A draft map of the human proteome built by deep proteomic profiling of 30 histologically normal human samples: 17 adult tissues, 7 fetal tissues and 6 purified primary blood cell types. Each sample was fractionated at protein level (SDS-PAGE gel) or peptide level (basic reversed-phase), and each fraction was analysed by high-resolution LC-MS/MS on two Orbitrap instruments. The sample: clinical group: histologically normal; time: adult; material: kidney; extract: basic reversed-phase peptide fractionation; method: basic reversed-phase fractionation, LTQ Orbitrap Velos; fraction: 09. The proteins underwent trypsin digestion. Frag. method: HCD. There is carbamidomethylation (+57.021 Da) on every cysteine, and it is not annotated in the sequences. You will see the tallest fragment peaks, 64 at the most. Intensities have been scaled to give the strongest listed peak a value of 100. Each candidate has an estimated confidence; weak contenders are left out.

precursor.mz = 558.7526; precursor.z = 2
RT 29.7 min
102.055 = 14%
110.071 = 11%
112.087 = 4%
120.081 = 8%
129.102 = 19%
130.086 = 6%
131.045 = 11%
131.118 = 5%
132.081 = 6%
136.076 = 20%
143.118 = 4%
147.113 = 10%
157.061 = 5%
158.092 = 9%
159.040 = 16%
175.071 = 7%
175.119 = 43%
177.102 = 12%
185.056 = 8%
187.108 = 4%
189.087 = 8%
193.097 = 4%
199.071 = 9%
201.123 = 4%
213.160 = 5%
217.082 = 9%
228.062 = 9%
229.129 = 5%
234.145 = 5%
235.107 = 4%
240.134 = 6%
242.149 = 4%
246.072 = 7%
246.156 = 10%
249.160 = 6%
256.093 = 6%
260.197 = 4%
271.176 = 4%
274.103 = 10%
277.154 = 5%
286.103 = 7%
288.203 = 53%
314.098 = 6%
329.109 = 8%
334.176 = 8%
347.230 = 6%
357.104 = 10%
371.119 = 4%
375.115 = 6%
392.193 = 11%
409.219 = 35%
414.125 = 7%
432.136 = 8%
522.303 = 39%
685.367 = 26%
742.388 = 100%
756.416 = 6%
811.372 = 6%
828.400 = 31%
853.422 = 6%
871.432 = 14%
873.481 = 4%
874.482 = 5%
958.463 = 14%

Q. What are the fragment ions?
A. y(6) at 742.388 | y(1) at 175.119 | y(4) at 522.303 | y(3) at 409.219 | y(5) at 685.367 | imm(Y) at 136.076 | b(1) at 159.040 | imm(E) at 102.055 | y(7) at 871.432 | y(8) at 958.463 | a(1) at 131.045 | y(3)-17 at 392.193 | b(3)-18 at 357.104 | y(2) at 246.156 | int(SEG) at 274.103 | int(SE-18) at 199.071 | b(2)-18 at 228.062 | int(SE) at 217.082 | y(1)-17 at 158.092 | int(GYI) at 334.176 | b(4) at 432.136 | int(SE-28) at 189.087 | b(2) at 246.072 | b(4)-18 at 414.125 | b(3) at 375.115 | int(YI-28) at 249.160 | int(SEG-18) at 256.093 | y(7)-18 at 853.422 | y(2)-17 at 229.129 | int(YI) at 277.154 | int(YA) at 235.107 | imm(R-17) at 112.087

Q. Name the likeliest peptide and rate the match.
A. [Carbamyl]-DSEGYIYAR (high)